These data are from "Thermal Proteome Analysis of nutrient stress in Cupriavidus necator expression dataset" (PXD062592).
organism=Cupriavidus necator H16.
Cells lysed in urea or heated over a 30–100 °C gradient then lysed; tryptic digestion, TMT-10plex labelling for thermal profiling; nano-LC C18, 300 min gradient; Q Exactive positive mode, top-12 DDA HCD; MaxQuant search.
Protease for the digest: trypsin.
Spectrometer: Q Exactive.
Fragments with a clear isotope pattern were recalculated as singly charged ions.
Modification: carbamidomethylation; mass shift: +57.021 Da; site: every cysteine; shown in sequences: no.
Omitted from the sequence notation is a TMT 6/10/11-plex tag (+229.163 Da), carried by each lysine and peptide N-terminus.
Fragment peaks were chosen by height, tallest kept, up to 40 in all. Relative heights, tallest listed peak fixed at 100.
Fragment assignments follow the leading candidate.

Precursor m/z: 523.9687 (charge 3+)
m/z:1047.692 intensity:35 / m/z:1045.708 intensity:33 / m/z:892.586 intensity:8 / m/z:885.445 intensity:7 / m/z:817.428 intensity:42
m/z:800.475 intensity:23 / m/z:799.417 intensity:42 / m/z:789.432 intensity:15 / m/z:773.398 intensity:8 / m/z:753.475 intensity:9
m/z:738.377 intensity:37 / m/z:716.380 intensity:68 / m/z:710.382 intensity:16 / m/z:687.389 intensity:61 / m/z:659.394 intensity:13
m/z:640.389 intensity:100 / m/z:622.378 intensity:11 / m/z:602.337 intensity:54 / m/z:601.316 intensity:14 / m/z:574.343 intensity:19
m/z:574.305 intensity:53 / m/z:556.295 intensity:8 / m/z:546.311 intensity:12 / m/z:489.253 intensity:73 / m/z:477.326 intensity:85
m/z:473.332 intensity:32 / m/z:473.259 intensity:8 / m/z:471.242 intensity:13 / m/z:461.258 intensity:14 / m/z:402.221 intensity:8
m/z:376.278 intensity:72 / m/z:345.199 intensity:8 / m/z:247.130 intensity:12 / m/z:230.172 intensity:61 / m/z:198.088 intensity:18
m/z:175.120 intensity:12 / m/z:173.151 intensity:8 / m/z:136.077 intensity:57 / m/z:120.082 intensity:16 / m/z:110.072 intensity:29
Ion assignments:
136.077: Y immonium
230.172: cleaved tag
345.199: b(1)
376.278: y(1)
402.221: b(2)
461.258: a(3)
471.242: b(3)-H2O
477.326: y(2)
489.253: b(3)
574.343: a(4)
602.337: b(4)
622.378: y(3)-H2O
640.389: y(3)
716.380: b(5)
753.475: y(4)
789.432: a(6)
799.417: b(6)-H2O
817.428: b(6)
Ranking:
- DGSINTLYTK	secure, 99%
PTMs: only the fixed ones | Molecular formula: C64[13C]8H118N14[15N]2O22 | Calculated mass: 1568.8816 Da | Mass error: +1.7 ppm | Matched intensity: 62% | Bond coverage: 9 of 9 | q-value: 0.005 | Source protein: ABC-type transporter, periplasmic component: PAAT family (H16_A0472, Q0KEE9) | Species: Cupriavidus necator